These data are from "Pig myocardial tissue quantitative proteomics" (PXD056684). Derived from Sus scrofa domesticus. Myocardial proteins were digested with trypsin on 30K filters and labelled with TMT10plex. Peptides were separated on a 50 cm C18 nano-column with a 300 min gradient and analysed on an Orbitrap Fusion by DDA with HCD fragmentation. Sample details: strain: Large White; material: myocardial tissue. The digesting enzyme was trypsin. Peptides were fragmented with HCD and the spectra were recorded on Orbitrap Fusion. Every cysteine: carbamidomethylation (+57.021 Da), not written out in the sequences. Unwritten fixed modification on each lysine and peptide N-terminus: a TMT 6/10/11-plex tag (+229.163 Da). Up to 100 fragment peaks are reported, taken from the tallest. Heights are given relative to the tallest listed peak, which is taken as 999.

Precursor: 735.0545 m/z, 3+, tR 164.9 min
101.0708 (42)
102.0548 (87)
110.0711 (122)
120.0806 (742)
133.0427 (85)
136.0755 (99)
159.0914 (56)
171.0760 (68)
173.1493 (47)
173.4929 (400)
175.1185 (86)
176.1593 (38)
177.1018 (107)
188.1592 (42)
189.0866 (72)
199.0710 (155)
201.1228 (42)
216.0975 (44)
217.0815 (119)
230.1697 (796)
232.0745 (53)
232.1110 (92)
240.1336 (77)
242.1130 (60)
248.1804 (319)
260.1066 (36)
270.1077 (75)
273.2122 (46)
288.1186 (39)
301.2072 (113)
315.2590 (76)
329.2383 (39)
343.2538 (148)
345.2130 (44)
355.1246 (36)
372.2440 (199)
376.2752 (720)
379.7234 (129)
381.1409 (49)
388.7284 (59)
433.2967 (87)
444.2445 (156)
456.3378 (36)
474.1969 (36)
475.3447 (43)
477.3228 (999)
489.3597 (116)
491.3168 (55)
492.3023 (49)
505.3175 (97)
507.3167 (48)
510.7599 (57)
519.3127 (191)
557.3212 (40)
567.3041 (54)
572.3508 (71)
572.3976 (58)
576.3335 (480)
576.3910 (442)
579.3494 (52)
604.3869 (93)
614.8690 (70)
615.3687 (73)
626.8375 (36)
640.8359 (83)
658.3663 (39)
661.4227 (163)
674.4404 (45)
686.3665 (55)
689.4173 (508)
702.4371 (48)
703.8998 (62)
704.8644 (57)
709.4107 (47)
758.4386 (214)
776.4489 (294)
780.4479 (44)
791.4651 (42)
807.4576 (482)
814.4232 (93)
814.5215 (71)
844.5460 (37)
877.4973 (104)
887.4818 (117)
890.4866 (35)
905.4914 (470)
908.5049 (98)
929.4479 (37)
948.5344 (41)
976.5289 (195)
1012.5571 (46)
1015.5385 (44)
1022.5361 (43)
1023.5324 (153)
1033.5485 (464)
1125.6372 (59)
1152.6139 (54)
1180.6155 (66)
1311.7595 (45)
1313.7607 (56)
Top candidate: AAFGLSEAGFN[Deamidated]TACVTK (0.98)
Elemental formula: C92[13C]8H157N21[15N]2O30S | Theoretical neutral mass: 2202.1397 Da | Precursor mass error: +0.9 ppm | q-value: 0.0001 | Observed mass: 2202.142 Da | Order taken from the database: A13-C14
Interpreted peaks:
376.28 → y1
477.32 → y2
576.39 → y3
807.46 → y5
908.50 → y6
1023.53 → y7
301.21 → b1
372.24 → b2
519.31 → b3
576.33 → b4
689.42 → b5
776.45 → b6
905.49 → b7
976.53 → b8
1033.55 → b9
1180.62 → b10
758.44 → b6-H2O
887.48 → b7-H2O
1015.54 → b9-H2O
273.21 → a1
491.32 → a3
661.42 → a5
877.50 → a7
948.53 → a8
189.09 → SE-CO internal
199.07 → SE-H2O internal
201.12 → LS internal
217.08 → SE internal
232.07 → AC internal
232.11 → CV-CO internal
260.11 → CV internal
270.11 → SEA-H2O internal
288.12 → SEA internal
102.05 → imm(E)
120.08 → imm(F)
133.04 → imm(C(cam))
230.17 → tag ion